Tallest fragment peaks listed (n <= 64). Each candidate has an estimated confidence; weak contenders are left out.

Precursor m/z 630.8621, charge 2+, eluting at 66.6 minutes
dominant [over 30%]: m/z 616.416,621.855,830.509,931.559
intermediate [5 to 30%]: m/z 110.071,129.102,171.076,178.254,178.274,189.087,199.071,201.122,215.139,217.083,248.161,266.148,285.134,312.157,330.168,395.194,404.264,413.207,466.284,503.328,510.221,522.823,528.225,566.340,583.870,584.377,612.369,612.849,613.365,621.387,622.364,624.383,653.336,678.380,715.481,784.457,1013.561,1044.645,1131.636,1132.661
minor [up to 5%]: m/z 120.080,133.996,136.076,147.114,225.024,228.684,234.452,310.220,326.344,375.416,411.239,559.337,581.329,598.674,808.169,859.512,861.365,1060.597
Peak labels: 147.114 is y1 +K, 248.161 is y2 +T, 404.264 is y3 +R, 503.328 is y4 +V, 616.416 is y5 +L, 715.481 is y6 +V, 830.509 is y7 +D, 931.559 is y8 +T, 466.284 is y8²⁺, 1044.645 is y9 +I, 522.823 is y9²⁺, 566.340 is y10²⁺ +S, 217.083 is b2 +ES, 330.168 is b3 +I, 1013.561 is b9, 129.102 is y1-H2O, 199.071 is b2-H2O, 312.157 is b3-H2O, 413.207 is b4-H2O, 528.225 is b5-H2O, 189.087 is a2, 621.855 is parent-H2O²⁺, 201.122 is int SI, 215.139 is int IT
Candidate: ESITDVLVRTK
Posterior probability: 0.99
Lower-ranked matches: none
Elemental formula: C54H97N15O19 | Theoretical neutral mass: 1259.7085 Da | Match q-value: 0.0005 | Protein: Induced myeloid leukemia cell differentiation protein Mcl-1 (MCL1, Q07820) | Residues: 292-302

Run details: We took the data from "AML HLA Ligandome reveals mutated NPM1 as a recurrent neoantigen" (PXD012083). Biological source: Homo sapiens. Conditions of this sample: clinical group: acute myeloid leukemia; extract: HLA-bound peptides (immunoprecipitation). Note that the peptides were measured with no protease digestion. MS2 fragmentation method: HCD.